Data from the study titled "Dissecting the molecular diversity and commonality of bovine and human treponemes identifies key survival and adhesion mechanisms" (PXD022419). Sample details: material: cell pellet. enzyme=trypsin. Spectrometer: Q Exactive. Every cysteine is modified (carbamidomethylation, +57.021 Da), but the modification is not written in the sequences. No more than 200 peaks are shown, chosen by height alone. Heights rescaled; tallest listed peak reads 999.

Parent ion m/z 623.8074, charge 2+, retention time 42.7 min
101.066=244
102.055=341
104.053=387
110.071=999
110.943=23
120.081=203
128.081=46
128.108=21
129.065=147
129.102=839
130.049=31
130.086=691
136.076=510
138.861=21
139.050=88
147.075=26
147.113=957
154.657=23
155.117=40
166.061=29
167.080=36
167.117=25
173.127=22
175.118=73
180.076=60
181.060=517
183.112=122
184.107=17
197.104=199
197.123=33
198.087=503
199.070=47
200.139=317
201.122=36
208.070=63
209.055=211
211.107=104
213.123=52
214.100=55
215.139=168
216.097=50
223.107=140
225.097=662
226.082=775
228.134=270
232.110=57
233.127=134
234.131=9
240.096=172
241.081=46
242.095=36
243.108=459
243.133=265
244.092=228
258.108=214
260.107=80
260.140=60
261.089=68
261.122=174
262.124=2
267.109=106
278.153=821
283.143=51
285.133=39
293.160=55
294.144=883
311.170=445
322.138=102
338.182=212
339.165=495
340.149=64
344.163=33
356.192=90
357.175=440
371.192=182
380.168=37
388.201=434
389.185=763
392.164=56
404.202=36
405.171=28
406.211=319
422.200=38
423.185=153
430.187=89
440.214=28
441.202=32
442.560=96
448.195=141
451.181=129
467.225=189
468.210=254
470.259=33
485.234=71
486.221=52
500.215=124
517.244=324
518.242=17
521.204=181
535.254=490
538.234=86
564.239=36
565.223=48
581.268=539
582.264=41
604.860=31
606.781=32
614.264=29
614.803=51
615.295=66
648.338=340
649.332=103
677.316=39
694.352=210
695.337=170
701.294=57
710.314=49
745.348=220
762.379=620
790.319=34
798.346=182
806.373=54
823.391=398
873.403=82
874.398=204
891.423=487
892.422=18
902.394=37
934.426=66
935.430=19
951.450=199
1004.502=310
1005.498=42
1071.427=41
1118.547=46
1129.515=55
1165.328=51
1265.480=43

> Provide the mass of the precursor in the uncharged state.
Neutral mass = 2 × (m/z − 1.00728) = 1245.600 Da.

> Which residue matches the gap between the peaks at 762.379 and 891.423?
Observed difference: 129.044. Matching residue: glutamate (E). Residue mass: 129.043.

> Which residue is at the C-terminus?
Lysine, written K.

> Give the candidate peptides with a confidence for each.
QNLENLEQMK
Confidence: 0.99
Other contenders: none close

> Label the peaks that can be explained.
147.113 (y(1)), 129.102 (y(1)-H2O), 278.153 (y(2)), 226.082 (b(2)-NH3), 389.185 (y(3)-NH3), 130.086 (y(1)-NH3), 225.097 (b(2)-H2O), 762.379 (y(6)), 581.268 (b(5)-H2O), 339.165 (b(3)-NH3), 535.254 (y(4)), 891.423 (y(7)), 243.108 (b(2)), 357.175 (int(NLE)), 388.201 (y(3)-H2O), 823.391 (b(7)-H2O), 104.053 (immonium M), 102.055 (immonium E), 648.338 (y(5)), 517.244 (y(4)-H2O), 406.211 (y(3)), 200.139 (int(NL-CO)), 1004.502 (y(8)), 228.134 (int(NL)), 243.133 (int(LE)), 468.210 (b(4)-NH3), 244.092 (int(EN)), 745.348 (y(6)-NH3), 258.108 (int(EQ)), 338.182 (b(3)-H2O), 694.352 (b(6)-H2O), 874.398 (y(7)-NH3), 951.450 (b(8)-H2O), 467.225 (b(4)-H2O), 371.192 (int(LEQ)), 240.096 (int(EQ-H2O)), 695.337 (b(6)-NH3), 215.139 (int(LE-CO)), 356.192 (b(3)), 873.403 (y(7)-H2O), 260.107 (int(QM)), 485.234 (b(4)), 615.295 (precursor-NH3++), 260.140 (y(2)-H2O), 232.110 (int(QM-CO)), 486.221 (int(ENLE)), 614.803 (precursor-H2O++), 216.097 (int(EN-CO)), 1118.547 (y(9)), 1005.498 (y(8) 13C), 470.259 (int(LENL)), 892.422 (y(7) 13C)

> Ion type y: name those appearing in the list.
y1, y2, y3, y4, y5, y6, y7, y8 and y9.